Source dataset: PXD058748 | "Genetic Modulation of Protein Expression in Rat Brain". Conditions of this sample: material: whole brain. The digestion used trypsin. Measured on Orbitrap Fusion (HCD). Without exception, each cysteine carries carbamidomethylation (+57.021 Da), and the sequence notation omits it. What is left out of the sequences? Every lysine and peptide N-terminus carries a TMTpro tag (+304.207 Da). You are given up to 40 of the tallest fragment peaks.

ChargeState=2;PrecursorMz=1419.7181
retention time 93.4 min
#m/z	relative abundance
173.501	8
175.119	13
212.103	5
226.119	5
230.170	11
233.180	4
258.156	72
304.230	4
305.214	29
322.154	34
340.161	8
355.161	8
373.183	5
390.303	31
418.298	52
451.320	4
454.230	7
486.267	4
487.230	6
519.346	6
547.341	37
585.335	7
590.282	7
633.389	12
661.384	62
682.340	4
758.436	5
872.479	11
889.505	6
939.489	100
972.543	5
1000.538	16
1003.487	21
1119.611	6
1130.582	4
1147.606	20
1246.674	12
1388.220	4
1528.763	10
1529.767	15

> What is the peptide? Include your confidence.
1. IENPNQFVPLYTDPQEVLDM(+15.99)R (confidence 0.99)

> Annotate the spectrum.
175.119 is y1 +R, 322.154 is y2 +M(+15.99), 1003.487 is y8, 418.298 is b1 +I, 547.341 is b2 +E, 661.384 is b3 +N, 758.436 is b4 +P, 872.479 is b5 +N, 1000.538 is b6 +Q, 1147.606 is b7 +F, 1246.674 is b8 +V, 258.156 is y2-CH4SO, 373.183 is y3-CH4SO, 486.267 is y4-CH4SO, 585.335 is y5-CH4SO, 939.489 is y8-CH4SO, 1528.763 is y13-CH4SO, 1130.582 is b7-NH3, 390.303 is a1, 519.346 is a2, 633.389 is a3, 972.543 is a6, 1119.611 is a7, 212.103 is NP internal, 226.119 is PQ internal, 340.161 is PNQ internal, 355.161 is PQE internal, 454.230 is PQEV internal, 487.230 is PNQF internal, 590.282 is PLYTD internal, 682.340 is PQEVLD internal, 305.214 is tag ion, 1529.767 is y13-CH4SO isotope

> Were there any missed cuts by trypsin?
None were missed.

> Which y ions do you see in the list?
y1, y2 and y8.